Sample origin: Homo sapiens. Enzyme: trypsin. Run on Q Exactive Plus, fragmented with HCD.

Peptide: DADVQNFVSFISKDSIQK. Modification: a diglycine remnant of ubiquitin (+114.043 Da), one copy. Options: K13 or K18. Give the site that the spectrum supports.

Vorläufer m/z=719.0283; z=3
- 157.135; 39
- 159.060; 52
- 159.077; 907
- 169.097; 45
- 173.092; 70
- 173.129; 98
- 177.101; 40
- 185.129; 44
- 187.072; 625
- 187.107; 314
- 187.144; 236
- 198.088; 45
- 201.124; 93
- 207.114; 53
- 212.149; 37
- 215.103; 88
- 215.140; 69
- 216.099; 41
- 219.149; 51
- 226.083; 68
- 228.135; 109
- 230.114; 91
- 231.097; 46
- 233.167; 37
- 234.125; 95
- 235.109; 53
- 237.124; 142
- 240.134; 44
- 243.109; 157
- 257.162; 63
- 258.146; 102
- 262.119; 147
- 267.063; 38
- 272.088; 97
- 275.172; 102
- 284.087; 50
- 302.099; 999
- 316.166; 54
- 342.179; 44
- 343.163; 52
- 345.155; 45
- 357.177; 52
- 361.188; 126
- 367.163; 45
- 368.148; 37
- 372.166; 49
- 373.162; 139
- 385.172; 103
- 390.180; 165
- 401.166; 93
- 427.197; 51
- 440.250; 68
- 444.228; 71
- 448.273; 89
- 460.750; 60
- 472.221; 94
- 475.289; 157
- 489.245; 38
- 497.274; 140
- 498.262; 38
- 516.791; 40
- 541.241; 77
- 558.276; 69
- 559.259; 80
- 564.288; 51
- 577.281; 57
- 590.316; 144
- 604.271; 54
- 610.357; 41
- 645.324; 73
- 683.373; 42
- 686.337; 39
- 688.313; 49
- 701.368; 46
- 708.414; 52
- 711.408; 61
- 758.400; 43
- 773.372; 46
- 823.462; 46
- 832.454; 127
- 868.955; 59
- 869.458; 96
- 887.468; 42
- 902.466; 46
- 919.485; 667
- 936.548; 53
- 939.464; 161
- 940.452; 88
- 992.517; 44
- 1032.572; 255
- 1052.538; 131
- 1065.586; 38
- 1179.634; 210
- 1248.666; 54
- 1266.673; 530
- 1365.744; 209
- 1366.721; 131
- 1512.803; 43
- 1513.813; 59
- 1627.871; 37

DADVQNFVSFISK[GG]DSIQK, with K13 as the site. Fits K13, not K18: y2+ at 275.172 and y4+ at 475.289.

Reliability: 0.99
Assignments: 159.077 -> a2+, 169.097 -> internal VS-H2O, 173.129 -> internal IS-CO, 187.072 -> b2+, 187.107 -> internal VS, 201.124 -> internal IS, 207.114 -> internal SF-CO, 215.103 -> internal DV, 228.135 -> internal VQ, 234.125 -> internal NF-CO, 235.109 -> internal SF, 243.109 -> internal QN, 257.162 -> y2-H2O+, 258.146 -> y2-NH3+, 262.119 -> internal NF, 275.172 -> y2+, 284.087 -> b3-H2O+, 302.099 -> b3+, 342.179 -> internal VQN, 343.163 -> internal DVQ, 361.188 -> internal NFV, 390.180 -> internal QNF, 401.166 -> b4+, 475.289 -> y4+, 489.245 -> internal VQNF, 516.791 -> y8++, 590.316 -> y5+, 683.373 -> y11++, 832.454 -> y6+, 868.955 -> y14-H2O++, 869.458 -> y14-H2O++ M+1, 902.466 -> y7-NH3+, 919.485 -> y7+, 1032.572 -> y8+, 1179.634 -> y9+, 1248.666 -> y10-H2O+, 1266.673 -> y10+, 1365.744 -> y11+, 1512.803 -> y12+, 1513.813 -> y12+ M+1